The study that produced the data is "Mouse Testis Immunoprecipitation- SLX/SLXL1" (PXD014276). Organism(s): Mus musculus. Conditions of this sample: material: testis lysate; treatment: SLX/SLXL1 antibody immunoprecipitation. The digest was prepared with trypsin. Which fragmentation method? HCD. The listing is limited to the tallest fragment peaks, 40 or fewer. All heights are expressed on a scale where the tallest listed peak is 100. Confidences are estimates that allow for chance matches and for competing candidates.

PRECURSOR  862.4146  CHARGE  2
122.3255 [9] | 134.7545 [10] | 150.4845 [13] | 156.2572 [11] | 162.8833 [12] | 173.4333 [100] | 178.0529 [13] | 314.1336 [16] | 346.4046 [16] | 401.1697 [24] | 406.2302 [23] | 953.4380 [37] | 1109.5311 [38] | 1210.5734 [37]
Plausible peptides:
1) SPTDLTGVC[+57.0215]SSNVSATK 90%
Mods: carbamidomethylation on C9; Calculated monoisotopic mass: 1722.8094 Da; Error: +3.0 ppm; Explained intensity: 49%; Bonds covered: 5 of 16; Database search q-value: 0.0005; Species: Mus musculus; Precursor neutral mass: 1722.815 Da; Residues the ladder does not order: S1-D4, G7-V8, C9-V13, S14-K17
What each peak is: 1109.5311 (y11); 1210.5734 (y12); 953.4380 (y9); 401.1697 (b4); 406.2302 (y4); 314.1336 (PTD internal)